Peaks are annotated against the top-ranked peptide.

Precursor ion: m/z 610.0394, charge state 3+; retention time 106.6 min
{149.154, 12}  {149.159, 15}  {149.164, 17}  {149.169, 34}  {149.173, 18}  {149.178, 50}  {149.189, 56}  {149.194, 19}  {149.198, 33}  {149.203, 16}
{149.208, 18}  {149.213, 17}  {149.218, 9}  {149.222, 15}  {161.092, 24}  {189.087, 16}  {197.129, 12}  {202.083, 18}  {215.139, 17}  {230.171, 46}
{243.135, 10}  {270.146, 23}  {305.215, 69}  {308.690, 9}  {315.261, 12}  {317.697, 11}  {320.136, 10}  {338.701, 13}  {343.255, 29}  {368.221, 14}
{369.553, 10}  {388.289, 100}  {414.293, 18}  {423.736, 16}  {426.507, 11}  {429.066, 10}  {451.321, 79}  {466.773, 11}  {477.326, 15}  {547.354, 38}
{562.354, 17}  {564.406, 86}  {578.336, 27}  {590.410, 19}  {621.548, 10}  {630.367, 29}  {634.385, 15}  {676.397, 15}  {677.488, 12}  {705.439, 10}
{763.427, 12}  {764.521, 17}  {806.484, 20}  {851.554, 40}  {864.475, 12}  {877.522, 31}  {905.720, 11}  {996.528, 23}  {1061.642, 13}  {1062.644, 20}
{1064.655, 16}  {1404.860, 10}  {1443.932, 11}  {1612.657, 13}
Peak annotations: y1 +K[TMTpro] (451.321) | y2 +L (564.406) | y3 +I (677.488) | y4 +S (764.521) | y5 +S (851.554) | b2 +TS (189.087) | b4^2+ +NK[TMTpro] (368.221) | b5 +E (864.475) | b5-H2O^2+ (423.736) | a2 (161.092) | SNK[TMTpro] internal (634.385) | NK[TMTpro]E internal (676.397) | SNK[TMTpro]E internal (763.427) | intact tag (305.215)
Proposed peptide: TSNK[TMTpro]EISSILK[TMTpro] (secure)
Modified residues: a TMTpro tag on K4 and a TMTpro tag on K11 | Formula: C68[13C]14H144N16[15N]4O25 | Explained intensity: 29% | Stretches of unproven order: T1-S2, N3-K4

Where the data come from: Species of origin: Mus musculus. Conditions of this sample: strain: Ts65Dn x B6C3F1 offspring; material: cerebral cortex synaptic fraction; extract: Triton-insoluble synaptic fraction. Digestion protease: trypsin. Mass spectrometer used: Orbitrap Fusion.